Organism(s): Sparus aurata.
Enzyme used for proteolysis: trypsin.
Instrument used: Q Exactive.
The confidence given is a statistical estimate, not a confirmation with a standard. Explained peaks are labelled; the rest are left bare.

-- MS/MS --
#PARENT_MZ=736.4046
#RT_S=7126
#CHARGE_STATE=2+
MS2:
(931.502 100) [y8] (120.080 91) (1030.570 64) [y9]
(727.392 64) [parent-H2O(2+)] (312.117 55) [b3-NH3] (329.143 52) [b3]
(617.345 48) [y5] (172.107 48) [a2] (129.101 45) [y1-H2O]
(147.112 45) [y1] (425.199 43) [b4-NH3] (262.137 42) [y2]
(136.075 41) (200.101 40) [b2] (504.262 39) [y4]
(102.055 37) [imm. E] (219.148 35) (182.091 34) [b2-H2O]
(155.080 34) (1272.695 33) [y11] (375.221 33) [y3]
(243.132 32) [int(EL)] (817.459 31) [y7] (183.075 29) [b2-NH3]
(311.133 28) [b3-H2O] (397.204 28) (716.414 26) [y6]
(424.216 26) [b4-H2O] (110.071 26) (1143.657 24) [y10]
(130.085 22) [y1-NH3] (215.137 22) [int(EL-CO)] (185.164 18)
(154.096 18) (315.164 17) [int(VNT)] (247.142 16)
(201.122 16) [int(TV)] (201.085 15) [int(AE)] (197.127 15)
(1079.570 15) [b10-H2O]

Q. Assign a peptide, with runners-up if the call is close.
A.
- QAELVNTVLELDK (99%)